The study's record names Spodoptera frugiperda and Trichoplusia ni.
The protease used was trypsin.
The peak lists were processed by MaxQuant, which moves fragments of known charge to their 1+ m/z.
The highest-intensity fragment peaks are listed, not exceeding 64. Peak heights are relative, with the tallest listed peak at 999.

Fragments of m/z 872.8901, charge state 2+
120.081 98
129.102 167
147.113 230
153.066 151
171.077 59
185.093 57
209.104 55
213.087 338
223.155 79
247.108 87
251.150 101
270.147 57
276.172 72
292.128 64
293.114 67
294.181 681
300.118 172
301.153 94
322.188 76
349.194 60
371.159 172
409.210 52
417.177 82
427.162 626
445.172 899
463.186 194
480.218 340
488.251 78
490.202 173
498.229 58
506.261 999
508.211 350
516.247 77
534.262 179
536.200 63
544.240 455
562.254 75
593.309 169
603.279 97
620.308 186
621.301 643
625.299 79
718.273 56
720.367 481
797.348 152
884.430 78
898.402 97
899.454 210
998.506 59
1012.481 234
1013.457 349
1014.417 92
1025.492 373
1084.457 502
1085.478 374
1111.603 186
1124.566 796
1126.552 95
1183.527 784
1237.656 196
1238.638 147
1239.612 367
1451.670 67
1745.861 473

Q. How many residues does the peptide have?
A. Residue count: 16.

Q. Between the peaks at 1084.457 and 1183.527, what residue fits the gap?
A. Taking the difference yields 99.070, in agreement with valine (V), residue mass 99.068.

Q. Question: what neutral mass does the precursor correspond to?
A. It is 1743.766 Da, since (m/z − 1.00728) × 2 gives that value.

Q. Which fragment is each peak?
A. imm(F) at 120.081, y1-H2O at 129.102, y1 at 147.113, a2 at 247.108, y3 at 349.194, b4-H2O at 445.172, b4 at 463.186, b5-H2O at 544.240, b5 at 562.254, y5 at 625.299, y7 at 797.348, y8 at 898.402, y10 at 1084.457, y11 at 1183.527

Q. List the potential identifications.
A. (pyro)-QYSTVVADTGDFEAMK
Confidence: confident, 99%
Not ruled out: none found